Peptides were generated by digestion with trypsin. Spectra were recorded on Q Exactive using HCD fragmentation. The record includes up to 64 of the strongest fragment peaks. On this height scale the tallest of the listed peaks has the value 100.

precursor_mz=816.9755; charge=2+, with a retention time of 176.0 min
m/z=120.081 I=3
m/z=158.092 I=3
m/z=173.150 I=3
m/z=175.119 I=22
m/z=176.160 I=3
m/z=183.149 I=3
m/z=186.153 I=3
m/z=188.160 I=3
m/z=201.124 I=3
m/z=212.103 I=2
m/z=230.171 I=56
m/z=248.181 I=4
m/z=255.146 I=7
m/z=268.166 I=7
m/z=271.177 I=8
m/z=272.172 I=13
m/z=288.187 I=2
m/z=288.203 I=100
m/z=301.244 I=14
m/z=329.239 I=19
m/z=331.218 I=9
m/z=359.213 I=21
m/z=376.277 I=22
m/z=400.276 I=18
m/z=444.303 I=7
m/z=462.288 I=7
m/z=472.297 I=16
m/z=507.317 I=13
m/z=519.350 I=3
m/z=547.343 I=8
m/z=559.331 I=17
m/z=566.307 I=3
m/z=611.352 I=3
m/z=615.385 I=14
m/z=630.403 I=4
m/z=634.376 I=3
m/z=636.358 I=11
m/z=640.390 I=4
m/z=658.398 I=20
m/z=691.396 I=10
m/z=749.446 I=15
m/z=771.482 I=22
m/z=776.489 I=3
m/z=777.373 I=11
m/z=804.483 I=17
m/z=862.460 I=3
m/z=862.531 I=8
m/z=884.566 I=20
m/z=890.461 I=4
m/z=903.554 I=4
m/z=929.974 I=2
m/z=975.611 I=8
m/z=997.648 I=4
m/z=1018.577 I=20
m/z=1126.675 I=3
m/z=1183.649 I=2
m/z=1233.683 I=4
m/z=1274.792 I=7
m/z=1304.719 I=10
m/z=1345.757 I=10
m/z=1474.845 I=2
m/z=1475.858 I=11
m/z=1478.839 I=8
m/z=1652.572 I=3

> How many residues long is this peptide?
13 residues in total.

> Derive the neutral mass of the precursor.
The m/z less the proton mass (1.00728), all multiplied by 2, is 1631.936 Da.

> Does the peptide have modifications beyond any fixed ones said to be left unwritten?
Yes, this peptide carries a TMT 6/10/11-plex tag on the N-terminus.

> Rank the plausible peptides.
[TMT6plex]-VAFSGLVDIVDIR, probability 0.90

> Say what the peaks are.
immonium F = 120.081, y(1)-NH3 = 158.092, y(1) = 175.119, intact tag = 230.171, y(2)-NH3 = 271.177, y(2) = 288.203, a(1) = 301.244, b(1) = 329.239, b(2) = 400.276, a(3) = 519.350, b(3) = 547.343, y(5) = 615.385, b(4) = 634.376, b(5) = 691.396, a(6) = 776.489, b(6) = 804.483, b(7) = 903.554, b(8) = 1018.577, y(11) = 1233.683, y(12) = 1304.719, b(11) = 1345.757
Probably mixed in: [TMT6plex]-ELSVLLLEMK[TMT6plex], charge 2, m/z 817.01; its peaks: y(1) = 376.277, b(2) = 472.297, y(2) = 507.317, b(3) = 559.331, y(3) = 636.358, b(4) = 658.398, y(4) = 749.446, b(5) = 771.482, y(5) = 862.531, b(6) = 884.566, y(6) = 975.611, b(7) = 997.648, y(9) = 1274.792